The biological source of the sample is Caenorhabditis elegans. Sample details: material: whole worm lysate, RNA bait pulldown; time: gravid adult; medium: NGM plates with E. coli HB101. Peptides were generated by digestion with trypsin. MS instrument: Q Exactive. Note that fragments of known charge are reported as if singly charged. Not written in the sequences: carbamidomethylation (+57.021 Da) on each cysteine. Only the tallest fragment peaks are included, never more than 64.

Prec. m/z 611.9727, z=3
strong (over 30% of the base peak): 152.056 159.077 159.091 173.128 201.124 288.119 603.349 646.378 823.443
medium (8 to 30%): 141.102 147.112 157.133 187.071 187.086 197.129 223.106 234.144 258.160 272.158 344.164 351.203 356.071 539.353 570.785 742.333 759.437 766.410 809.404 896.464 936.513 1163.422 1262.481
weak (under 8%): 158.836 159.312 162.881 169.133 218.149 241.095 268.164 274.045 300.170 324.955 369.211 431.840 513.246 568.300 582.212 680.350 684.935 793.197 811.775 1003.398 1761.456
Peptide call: KPNPWGEESYSDIIAK (good)
Molecular formula: C83H124N20O27; Calculated monoisotopic mass: 1832.8945 Da; Explained intensity: 21%; Backbone bonds with an ion: 7 of 15; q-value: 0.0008; Protein: Isoform a of Forkhead box protein O (daf-16, O16850-2); Species: Caenorhabditis elegans; Neutral mass: 1832.896 Da
What each peak is: 201.124 y2-NH3, 159.091 imm W, 646.378 y6, 809.404 b7, 147.112 y1, 896.464 y8, 680.350 b6, 513.246 b9++, 218.149 y2